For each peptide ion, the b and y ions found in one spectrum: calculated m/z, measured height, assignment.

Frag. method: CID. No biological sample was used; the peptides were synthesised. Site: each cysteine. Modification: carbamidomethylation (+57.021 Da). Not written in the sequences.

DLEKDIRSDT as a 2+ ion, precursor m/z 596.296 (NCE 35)
229.118 22 b2
235.092 2 y2
296.158 2 y5++
353.672 3 y6++
358.161 13 b3
417.719 28 y7++
435.738 17 b7++
478.226 29 y4
479.254 24 b8++
482.241 26 y8++
486.256 15 b4
536.767 100 b9++
538.783 66 y9++
591.310 20 y5
601.283 22 b5
706.337 91 y6
714.367 12 b6
834.432 52 y7
870.468 26 b7
963.474 23 y8
1072.527 1 b9

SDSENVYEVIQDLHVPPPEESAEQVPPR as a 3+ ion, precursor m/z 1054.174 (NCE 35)
369.224 15 y3
468.293 3 y4
533.184 2 b5
596.352 3 y5
619.804 3 y11++
632.252 13 b6
668.331 24 y12++
716.857 100 y13++
725.394 2 y6
766.391 12 y14++
795.316 5 b7
796.431 3 y7
815.373 4 b14++
834.921 8 y15++
864.907 5 b15++
883.463 4 y8
891.463 11 y16++
913.434 8 b16++
924.358 6 b8
948.976 20 y17++
961.960 3 b17++
1010.487 4 b18++
1012.506 14 y9
1023.427 14 b9
1069.547 19 y19++
1075.008 2 b19++
1119.082 26 y20++
1136.511 9 b10
1139.529 2 b20++
1183.045 1 b21++
1183.603 29 y21++
1218.564 2 b22++
1238.601 7 y11
1265.135 91 y22++
1283.085 1 b23++
1314.669 12 y23++
1335.654 8 y12
1347.114 3 b24++
1371.690 14 y24++
1379.596 7 b12
1396.649 37 b25++
1432.707 27 y13
1436.212 6 y25++
1479.728 4 y26++
1492.680 5 b13
1493.701 4 b27++
1629.739 3 b14
1728.807 26 b15
1825.860 2 b16

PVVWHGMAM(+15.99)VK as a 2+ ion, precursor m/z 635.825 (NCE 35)
197.128 21 b2
246.181 5 y2
296.197 31 b3
393.217 8 y3
395.191 26 y7++
439.721 5 b8++
464.254 21 y4
482.276 31 b4
488.231 21 y8++
513.238 18 b9++
537.765 100 y9++
562.773 10 b10++
587.299 21 y10++
595.294 15 y5
619.335 74 b5
652.316 90 y6
676.357 8 b6
789.375 97 y7
807.397 10 b7
878.434 8 b8
975.454 82 y8
1025.470 18 b9
1074.522 33 y9
1124.538 23 b10

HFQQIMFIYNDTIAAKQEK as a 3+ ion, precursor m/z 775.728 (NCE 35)
276.155 6 y2
285.135 21 b2
327.672 6 b5++
393.192 15 b6++
394.237 6 y7++
404.214 11 y3
413.193 4 b3
444.761 13 y8++
466.726 11 b7++
502.275 6 y9++
523.268 15 b8++
532.309 23 y4
541.252 17 b4
559.296 17 y10++
603.346 38 y5
604.800 19 b9++
640.828 47 y11++
654.336 32 b5
661.821 23 b10++
674.383 60 y6
697.370 28 y12++
719.335 49 b11++
769.858 9 b12++
785.376 38 b6
787.467 30 y7
826.401 11 b13++
836.424 32 y14++
861.919 11 b14++
888.515 43 y8
892.966 21 y15++
897.438 4 b15++
932.445 57 b7
956.995 26 y16++
961.485 9 b16++
1003.542 32 y9
1021.025 100 y17++
1025.514 4 b17++
1045.529 68 b8
1090.036 30 b18++
1094.559 66 y18++
1117.585 36 y10
1208.592 19 b9
1280.648 26 y11
1322.635 23 b10
1393.732 9 y12
1437.662 11 b11
1538.710 2 b12
1540.801 4 y13
1671.841 2 y14

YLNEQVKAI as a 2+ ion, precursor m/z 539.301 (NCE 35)
203.139 20 y2
277.155 27 b2
279.684 1 y5++
331.234 43 y3
391.198 11 b3
401.227 11 y7++
430.302 24 y4
438.235 3 b7++
457.769 6 y8++
473.753 62 b8++
520.240 14 b4
558.361 15 y5
648.299 11 b5
687.404 17 y6
747.367 41 b6
801.446 100 y7
875.462 27 b7
914.531 5 y8
946.499 23 b8

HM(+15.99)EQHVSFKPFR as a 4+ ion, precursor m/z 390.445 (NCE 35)
143.054 6 b2++
175.119 9 y1
207.576 6 b3++
210.124 50 y3++
274.171 3 y4++
285.102 6 b2
294.173 9 y7+++
322.187 18 y2
340.134 41 b5++
347.705 3 y5++
380.847 26 b9+++
382.545 15 y9+++
413.198 3 b10+++
414.144 15 b3
419.240 100 y3
433.185 24 b7++
440.756 41 y7++
462.220 6 b11+++
474.571 26 y11+++
506.719 21 b8++
509.285 12 y8++
542.203 9 b4
547.335 6 y4
570.766 18 b9++
679.262 9 b5
778.330 3 b6

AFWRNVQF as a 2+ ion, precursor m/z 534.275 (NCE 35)
166.086 20 y1
294.145 35 y2
338.172 8 b5++
387.706 100 b6++
393.213 8 y3
451.735 51 b7++
498.756 3 y7++
507.256 9 y4
561.293 15 b4
675.336 46 b5
774.405 84 b6
902.463 74 b7